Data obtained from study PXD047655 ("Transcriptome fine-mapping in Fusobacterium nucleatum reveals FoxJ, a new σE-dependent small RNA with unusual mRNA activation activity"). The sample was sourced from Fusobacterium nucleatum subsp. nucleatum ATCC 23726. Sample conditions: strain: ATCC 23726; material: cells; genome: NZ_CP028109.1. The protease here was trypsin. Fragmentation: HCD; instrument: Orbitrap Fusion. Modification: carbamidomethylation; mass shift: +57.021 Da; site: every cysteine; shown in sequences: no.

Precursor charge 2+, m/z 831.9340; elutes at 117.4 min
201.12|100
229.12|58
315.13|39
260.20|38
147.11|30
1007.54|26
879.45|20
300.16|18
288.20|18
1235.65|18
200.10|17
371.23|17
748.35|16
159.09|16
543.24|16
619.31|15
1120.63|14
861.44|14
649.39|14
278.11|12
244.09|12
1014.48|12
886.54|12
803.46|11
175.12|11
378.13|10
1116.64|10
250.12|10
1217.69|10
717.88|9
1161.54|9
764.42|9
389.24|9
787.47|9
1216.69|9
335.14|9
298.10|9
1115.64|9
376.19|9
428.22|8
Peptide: DIAQDIKDDFLELK - 99%
Mods: none
Calculated mass: 1661.8512 Da
Intensity explained: 74%
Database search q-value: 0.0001
Protein's organism: Fusobacterium nucleatum
Observed mass: 1661.853 Da
Residues the ladder does not order: D1-I2
Annotation:
201.12|100 a2
229.12|58 b2
315.13|39 AQD internal
260.20|38 y2
147.11|30 y1
1007.54|26 y8
879.45|20 y7
300.16|18 b3
288.20|18 ?
1235.65|18 y10
200.10|17 AQ internal
371.23|17 y3-H2O
748.35|16 ?
159.09|16 ?
543.24|16 b5
619.31|15 ?
1120.63|14 y9
861.44|14 y7-H2O
649.39|14 y5
278.11|12 ?
244.09|12 QD internal
1014.48|12 b9
886.54|12 ?
803.46|11 ?
175.12|11 ?
378.13|10 DDF internal
1116.64|10 ?
250.12|10 ?
1217.69|10 ?
717.88|9 y12++
1161.54|9 b10
764.42|9 y6
389.24|9 y3
787.47|9 ?
1216.69|9 ?
335.14|9 ?
298.10|9 ?
1115.64|9 ?
376.19|9 DFL internal
428.22|8 b4